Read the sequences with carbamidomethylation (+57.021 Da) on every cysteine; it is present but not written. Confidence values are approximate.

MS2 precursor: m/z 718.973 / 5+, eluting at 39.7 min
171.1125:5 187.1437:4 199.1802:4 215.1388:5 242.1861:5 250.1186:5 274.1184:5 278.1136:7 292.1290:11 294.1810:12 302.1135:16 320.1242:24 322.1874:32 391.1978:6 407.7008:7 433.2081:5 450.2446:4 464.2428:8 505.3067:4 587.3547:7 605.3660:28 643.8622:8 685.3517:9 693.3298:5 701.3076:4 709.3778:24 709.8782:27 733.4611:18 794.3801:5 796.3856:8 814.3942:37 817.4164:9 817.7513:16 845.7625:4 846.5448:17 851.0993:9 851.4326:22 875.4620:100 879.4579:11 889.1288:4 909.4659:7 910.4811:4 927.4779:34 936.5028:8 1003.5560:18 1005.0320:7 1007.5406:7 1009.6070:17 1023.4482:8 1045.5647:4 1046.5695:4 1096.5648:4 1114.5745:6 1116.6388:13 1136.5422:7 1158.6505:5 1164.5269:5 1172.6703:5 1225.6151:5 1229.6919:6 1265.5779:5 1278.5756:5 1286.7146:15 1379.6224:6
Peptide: LGKEEGAELLTGGDVNHLGGDLEGGYYIKPTLFK
Confidence: 90%
Modifications: none
Formula: C162H252N40O52
Matched intensity: 44%
Cleavages seen: 15 of 33
Fragment matches: 171.1125 -> b2+; 278.1136 -> int GGY; 294.1810 -> y2+; 407.7008 -> b8++; 464.2428 -> b9++; 505.3067 -> y8++; 587.3547 -> y5-H2O+; 605.3660 -> y5+; 643.8622 -> y11++; 685.3517 -> b7+; 733.4611 -> y6+; 796.3856 -> b8-H2O+; 814.3942 -> b8+; 817.4164 -> y23+++; 817.7513 -> y23+++ isotope; 846.5448 -> y7+; 851.0993 -> y24+++; 851.4326 -> y24+++ isotope; 879.4579 -> y16++; 909.4659 -> b9-H2O+; 927.4779 -> b9+; 1009.6070 -> y8+; 1172.6703 -> y9+; 1225.6151 -> y23++; 1229.6919 -> y10+; 1286.7146 -> y11+

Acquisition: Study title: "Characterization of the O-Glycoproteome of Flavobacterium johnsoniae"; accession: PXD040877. Taxon: Flavobacterium johnsoniae UW101. Sample details: strain: UW101; extract: SDS-PAGE gel bands, trypsin digest. Proteins were subjected to digestion with trypsin. Which instrument? Orbitrap Fusion Lumos.